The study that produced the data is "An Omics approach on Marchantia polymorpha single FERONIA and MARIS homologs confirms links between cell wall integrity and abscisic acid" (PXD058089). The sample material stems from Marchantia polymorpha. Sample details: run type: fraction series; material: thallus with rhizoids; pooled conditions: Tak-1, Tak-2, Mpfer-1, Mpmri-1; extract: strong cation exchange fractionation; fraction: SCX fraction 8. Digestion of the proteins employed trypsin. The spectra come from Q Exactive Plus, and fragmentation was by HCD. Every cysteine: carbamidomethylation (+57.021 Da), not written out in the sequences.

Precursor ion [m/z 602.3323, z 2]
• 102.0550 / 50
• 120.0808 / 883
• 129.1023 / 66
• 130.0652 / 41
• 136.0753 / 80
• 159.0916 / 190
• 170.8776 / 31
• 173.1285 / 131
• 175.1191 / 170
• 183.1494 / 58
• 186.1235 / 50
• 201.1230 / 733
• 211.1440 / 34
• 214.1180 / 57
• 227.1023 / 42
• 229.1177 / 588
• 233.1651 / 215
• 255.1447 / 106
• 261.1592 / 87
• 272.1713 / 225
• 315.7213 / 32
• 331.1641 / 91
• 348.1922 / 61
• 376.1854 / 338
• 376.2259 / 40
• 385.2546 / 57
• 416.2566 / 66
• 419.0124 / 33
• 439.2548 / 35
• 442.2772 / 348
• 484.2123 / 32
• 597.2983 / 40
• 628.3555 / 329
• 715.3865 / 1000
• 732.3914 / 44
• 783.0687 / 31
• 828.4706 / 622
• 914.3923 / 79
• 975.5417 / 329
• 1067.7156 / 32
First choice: DLFLSWGLPR
Match probability: 99%
Mods: none
Chemical formula: C58H86N14O14
Calculated monoisotopic mass: 1202.6448 Da
Precursor mass error: +4.4 ppm
Intensity explained: 85%
Cleavages seen: 8 of 9
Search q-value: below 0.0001
Order taken from the database: D1-L2
Identified fragments: 175.1191 y1, 272.1713 y2, 385.2546 y3, 442.2772 y4, 628.3555 y5, 715.3865 y6, 828.4706 y7, 975.5417 y8, 229.1177 b2, 376.1854 b3, 255.1447 y2-NH3, 201.1230 a2, 348.1922 a3, 183.1494 int. LP-CO, 211.1440 int. LP, 233.1651 int. LF-CO, 261.1592 int. LF, 120.0808 F immonium, 159.0916 W immonium